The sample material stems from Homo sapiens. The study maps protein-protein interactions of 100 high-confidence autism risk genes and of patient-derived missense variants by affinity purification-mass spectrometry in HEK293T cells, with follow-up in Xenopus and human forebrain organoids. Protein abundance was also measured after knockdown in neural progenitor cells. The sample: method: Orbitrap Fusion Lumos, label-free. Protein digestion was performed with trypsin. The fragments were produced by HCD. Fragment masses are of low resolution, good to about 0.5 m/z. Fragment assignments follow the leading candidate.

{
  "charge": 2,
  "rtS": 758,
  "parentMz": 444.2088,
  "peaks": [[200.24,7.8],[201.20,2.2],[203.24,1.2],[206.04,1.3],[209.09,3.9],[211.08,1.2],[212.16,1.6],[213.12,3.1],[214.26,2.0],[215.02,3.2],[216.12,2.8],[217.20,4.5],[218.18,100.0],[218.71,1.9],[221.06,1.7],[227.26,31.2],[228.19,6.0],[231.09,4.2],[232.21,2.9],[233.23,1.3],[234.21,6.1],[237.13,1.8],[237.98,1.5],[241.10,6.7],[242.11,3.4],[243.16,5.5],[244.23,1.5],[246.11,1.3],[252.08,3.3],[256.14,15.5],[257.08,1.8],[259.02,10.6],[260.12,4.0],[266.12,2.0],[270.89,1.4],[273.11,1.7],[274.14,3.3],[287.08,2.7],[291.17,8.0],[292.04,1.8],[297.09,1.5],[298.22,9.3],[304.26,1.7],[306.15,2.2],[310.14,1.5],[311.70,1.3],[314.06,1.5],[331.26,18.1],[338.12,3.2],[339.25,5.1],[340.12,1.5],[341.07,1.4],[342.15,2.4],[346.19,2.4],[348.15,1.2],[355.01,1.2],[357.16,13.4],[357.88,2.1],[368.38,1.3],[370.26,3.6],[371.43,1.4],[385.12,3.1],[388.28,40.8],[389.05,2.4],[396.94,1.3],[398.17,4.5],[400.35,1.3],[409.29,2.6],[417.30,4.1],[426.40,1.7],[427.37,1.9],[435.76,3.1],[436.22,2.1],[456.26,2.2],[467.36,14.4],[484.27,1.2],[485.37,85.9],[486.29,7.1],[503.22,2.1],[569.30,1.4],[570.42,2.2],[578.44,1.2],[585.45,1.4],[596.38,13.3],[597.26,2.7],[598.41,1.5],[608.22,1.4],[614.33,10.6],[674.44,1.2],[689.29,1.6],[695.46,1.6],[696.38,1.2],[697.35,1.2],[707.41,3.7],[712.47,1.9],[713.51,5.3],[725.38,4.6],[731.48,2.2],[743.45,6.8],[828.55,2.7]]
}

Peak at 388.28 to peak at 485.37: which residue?
The gap amounts to 97.09; the matching residue is proline (P) at residue mass 97.05.

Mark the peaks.
234.21 is y2 | 291.17 is y3 | 388.28 is y4 | 485.37 is y5 | 614.33 is y6 | 743.45 is y7 | 274.14 is b3 | 217.20 is y2-NH3 | 370.26 is y4-H2O | 467.36 is y5-H2O | 596.38 is y6-H2O | 725.38 is y7-H2O | 256.14 is b3-H2O | 385.12 is b4-H2O | 486.29 is y5 iso1

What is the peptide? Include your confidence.
GSEEPPGSK
Confidence: 99%
Other possibilities: nothing close

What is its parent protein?
Hamartin (TSC1, Q92574), residues 443 to 451.

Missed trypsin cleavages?
None.

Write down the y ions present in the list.
y2, y3, y4, y5, y6 and y7.